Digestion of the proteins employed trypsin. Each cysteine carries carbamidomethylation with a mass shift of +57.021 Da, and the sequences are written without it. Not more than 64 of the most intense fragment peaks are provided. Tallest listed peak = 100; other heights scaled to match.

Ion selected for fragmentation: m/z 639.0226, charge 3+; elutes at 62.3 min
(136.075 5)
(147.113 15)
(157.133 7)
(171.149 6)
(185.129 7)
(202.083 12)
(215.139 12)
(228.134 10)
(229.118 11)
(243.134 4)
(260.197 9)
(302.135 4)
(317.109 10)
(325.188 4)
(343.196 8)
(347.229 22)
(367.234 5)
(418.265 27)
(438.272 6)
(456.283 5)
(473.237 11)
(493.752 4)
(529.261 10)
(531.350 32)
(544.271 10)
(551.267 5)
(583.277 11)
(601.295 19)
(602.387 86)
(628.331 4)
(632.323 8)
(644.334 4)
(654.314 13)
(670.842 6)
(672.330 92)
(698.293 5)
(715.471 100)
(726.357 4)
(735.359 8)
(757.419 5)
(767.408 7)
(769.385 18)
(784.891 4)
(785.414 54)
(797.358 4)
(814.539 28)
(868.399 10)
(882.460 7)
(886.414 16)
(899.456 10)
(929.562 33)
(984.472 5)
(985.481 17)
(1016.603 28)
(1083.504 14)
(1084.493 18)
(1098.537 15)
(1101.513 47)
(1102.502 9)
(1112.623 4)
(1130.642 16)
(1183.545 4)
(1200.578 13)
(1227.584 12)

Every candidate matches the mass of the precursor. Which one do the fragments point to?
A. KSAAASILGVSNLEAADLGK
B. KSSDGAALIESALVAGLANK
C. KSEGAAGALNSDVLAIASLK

Answer: C

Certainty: 99%
Matched peaks: 147.11 = y(1), 157.13 = int. AL-CO, 185.13 = int. AL, 202.08 = int. NS, 228.13 = int. LN, 260.20 = y(2), 302.14 = int. SDV, 317.11 = int. NSD, 343.20 = int. AIAS, 347.23 = y(3), 418.27 = y(4), 456.28 = y(9)-H2O^2, 473.24 = b(5), 493.75 = b(11)^2, 531.35 = y(5), 544.27 = b(6), 551.27 = b(12)^2, 583.28 = b(7)-H2O, 601.30 = b(7), 602.39 = y(6), 644.33 = a(8), 654.31 = b(8)-H2O, 672.33 = b(8), 715.47 = y(7), 757.42 = a(9), 767.41 = b(9)-H2O, 785.41 = b(9), 814.54 = y(8), 899.46 = b(10), 929.56 = y(9), 1016.60 = y(10), 1083.50 = b(12)-H2O, 1084.49 = b(12)-NH3, 1101.51 = b(12), 1112.62 = y(11)-H2O, 1130.64 = y(11), 1183.55 = b(13)-NH3, 1200.58 = b(13)
Another precursor seems to contribute: EEVKDDVAVVEIESELHEENLK, 4+, precursor 639.07. Ions: 632.32 = y(5), 769.39 = y(6), 886.41 = b(8), 985.48 = b(9), 1098.54 = y(9), 1227.58 = y(10)